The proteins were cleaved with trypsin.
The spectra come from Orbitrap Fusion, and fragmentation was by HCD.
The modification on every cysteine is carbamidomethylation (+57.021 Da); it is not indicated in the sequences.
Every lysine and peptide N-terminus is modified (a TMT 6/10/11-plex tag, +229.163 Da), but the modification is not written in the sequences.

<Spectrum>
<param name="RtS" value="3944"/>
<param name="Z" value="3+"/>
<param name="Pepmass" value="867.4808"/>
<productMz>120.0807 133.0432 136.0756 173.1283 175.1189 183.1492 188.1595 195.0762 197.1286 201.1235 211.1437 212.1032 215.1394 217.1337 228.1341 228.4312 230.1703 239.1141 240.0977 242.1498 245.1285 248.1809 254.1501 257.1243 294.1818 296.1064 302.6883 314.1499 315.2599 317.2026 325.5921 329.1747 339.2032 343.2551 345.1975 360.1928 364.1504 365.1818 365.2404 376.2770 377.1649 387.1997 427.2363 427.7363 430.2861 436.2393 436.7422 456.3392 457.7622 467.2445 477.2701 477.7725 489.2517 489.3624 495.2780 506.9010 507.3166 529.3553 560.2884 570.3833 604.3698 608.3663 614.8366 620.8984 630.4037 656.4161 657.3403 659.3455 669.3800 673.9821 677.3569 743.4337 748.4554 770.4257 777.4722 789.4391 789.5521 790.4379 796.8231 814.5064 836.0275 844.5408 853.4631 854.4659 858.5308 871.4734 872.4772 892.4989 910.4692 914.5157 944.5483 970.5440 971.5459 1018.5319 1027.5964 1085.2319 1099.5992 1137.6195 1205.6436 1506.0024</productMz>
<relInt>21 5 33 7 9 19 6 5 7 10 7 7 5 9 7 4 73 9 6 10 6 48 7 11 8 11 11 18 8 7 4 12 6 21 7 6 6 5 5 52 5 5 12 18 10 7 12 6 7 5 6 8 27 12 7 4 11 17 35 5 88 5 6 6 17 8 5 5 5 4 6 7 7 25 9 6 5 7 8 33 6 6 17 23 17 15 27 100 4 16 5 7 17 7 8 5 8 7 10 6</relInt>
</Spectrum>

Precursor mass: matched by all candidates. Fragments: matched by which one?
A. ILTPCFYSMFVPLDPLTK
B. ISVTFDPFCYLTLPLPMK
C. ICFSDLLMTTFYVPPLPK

B (ISVTFDPFCYLTLPLPMK). The matched b and y ions number 3 for A, 11 for B and 2 for C.

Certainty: 0.99
Identified fragments: 120.0807 -> Imm-F, 133.0432 -> Imm-C(cam), 136.0756 -> Imm-Y, 230.1703 -> cleaved tag, 302.6883 -> y3++, 315.2599 -> a1, 343.2551 -> b1, 364.1504 -> internal TFD, 376.2770 -> y1, 430.2861 -> b2, 507.3166 -> y2, 529.3553 -> b3, 604.3698 -> y3, 630.4037 -> b4, 777.4722 -> b5, 814.5064 -> y5, 892.4989 -> b6, 971.5459 -> b7-H2O